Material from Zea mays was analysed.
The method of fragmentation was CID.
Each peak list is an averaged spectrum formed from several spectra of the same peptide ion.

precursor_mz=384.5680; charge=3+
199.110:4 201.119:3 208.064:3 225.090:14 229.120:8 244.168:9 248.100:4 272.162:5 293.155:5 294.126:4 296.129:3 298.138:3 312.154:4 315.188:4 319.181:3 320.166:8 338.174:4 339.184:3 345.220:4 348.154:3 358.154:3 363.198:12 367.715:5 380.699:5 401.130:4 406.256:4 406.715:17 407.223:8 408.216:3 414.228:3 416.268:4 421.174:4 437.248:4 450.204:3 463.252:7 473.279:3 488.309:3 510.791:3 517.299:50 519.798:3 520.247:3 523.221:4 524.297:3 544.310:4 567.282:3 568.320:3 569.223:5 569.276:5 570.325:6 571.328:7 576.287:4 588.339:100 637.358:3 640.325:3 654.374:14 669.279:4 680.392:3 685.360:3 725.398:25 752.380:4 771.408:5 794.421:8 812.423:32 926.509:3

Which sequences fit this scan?
ILLSHATAVAR
How sure: high, 99%
Alternative assignments: none

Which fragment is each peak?
y6	588.339
y5	517.299
y8	812.423
y7	725.398
y8(2+)	406.715
internal SH	225.090
y7(2+)	363.198
y8-H2O	794.421
internal LSH-H2O	320.166
y2-NH3	229.120
y8(2+) 13C	407.223
y9(2+)	463.252
y6-H2O	570.325
internal LSH	338.174
y3	345.220
y10-H2O(2+)	510.791
internal LS	201.119
internal SHA	296.129
y10(2+)	519.798

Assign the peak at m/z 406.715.
That's y8(2+) at m/z 406.715, in other words the last 8 residues (SHATAVAR), charge 2+.

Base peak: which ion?
The ion y6 gives the peak at m/z 588.339; it corresponds to the last 6 residues (ATAVAR), charge 1+.

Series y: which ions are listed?
y3, y5, y6, y7, y8, y9 and y10.